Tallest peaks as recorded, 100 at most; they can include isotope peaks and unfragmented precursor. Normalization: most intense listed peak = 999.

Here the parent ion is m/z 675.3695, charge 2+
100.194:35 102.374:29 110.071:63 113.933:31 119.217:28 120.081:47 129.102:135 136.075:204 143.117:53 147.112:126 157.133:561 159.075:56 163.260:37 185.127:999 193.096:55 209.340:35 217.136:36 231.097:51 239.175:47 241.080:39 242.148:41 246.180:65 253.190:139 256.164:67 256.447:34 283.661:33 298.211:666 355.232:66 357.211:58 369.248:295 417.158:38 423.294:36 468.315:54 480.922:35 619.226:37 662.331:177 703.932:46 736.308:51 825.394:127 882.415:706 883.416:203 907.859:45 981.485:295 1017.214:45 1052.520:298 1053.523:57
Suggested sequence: ALLAVGYGTEEVK 0.99
Calculated monoisotopic mass: 1348.7238 Da
Mass error: +0.5 ppm
Explained intensity: 81%
Peptide ends: one end was not made by the enzyme
Order not shown by the fragments: A1-L2, G8-E11
Explained peaks:
y1-H2O 129.102
imm. Y 136.075
y1 147.112
a2 157.133
int(GT) 159.075
b2 185.127
int(TE) 231.097
y2 246.180
b3 298.211
y3-H2O 357.211
b4 369.248
int(GTEE) 417.158
b5 468.315
y6 662.331
y7 825.394
y8 882.415
y8 iso1 883.416
y9 981.485
y10 1052.520
y10 iso1 1053.523

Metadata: Species sampled: Brugia malayi. Sample conditions: material: whole worms; time: adult female; treatment: PNGase F deglycosylation in 18O water; extract: total tryptic peptides (no enrichment). Enzyme: trypsin. These are HCD spectra acquired on Q Exactive.